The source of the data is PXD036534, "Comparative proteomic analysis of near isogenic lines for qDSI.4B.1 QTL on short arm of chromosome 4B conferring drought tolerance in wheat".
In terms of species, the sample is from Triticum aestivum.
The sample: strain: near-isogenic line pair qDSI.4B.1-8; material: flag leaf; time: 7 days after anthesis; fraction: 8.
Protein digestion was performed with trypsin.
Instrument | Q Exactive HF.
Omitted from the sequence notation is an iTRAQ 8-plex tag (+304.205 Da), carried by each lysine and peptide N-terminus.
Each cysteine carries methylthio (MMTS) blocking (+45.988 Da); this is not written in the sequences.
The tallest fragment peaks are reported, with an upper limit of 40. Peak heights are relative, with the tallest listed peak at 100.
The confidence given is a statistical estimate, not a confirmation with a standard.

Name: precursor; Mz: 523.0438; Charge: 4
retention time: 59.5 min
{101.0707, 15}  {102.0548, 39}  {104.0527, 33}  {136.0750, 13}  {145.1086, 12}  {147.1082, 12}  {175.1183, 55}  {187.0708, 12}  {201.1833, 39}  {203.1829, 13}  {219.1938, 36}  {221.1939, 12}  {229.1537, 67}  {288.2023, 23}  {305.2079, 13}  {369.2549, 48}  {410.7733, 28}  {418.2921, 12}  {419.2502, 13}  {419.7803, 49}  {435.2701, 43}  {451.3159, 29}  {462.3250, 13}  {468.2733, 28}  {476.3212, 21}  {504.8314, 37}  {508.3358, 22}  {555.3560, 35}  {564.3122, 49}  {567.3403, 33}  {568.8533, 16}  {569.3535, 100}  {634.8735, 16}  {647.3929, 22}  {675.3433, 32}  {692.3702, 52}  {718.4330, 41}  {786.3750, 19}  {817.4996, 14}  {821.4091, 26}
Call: KTIGEMEQEFLR
Chance of being right: 99%
Could also be: none in contention
PTMs: only the fixed ones
Molecular formula: C78[13C]14H153N23[15N]2O27S
Precursor mass error: -1.8 ppm
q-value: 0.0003
Residues whose order the peaks leave open: none
Peaks accounted for: y1 = 175.1183 | y2 = 288.2023 | y3 = 435.2701 | y4 = 564.3122 | y5 = 692.3702 | y6 = 821.4091 | b1 2+ = 369.2549 | b2 2+ = 419.7803 | b3 2+ = 476.3212 | b4 2+ = 504.8314 | b5 2+ = 569.3535 | b6 2+ = 634.8735 | y5-NH3 = 675.3433 | b2-H2O 2+ = 410.7733 | internal GE = 187.0708 | imm. Q = 101.0707 | imm. E = 102.0548 | imm. M = 104.0527 | whole tag = 305.2079